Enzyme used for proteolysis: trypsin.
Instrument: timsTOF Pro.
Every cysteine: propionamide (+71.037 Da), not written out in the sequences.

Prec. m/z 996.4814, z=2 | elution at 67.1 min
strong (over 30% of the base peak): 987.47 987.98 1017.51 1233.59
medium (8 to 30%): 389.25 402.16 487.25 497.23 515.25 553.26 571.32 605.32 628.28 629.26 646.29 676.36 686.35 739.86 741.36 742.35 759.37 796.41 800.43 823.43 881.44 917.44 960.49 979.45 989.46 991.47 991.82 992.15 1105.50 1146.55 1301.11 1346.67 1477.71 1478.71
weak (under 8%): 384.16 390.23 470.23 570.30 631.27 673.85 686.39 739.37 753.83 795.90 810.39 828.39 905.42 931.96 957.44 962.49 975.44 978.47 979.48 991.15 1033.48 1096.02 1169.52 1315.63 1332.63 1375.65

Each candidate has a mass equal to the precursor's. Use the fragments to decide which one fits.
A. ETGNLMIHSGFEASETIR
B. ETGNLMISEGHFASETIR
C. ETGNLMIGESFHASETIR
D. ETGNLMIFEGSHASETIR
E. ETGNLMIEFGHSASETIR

B.

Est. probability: 0.99
Annotation: 389.25 y3 | 402.16 b4 | 487.25 a5 | 497.23 b5-H2O | 515.25 b5 | 605.32 y5 | 628.28 b6-H2O | 629.26 b6-NH3 | 646.29 b6 | 673.85 y12++ | 676.36 y6 | 741.36 b7-H2O | 742.35 b7-NH3 | 759.37 b7 | 795.90 y14++ | 823.43 y7 | 828.39 b8-H2O | 881.44 y16++ | 931.96 y17++ | 957.44 b9-H2O | 960.49 y8 | 975.44 b9 | 987.47 p-H2O++ | 987.98 p-H2O++ isotope | 1017.51 y9 | 1146.55 y10 | 1169.52 b11 | 1233.59 y11 | 1346.67 y12 | 1477.71 y13 | 1478.71 y13 isotope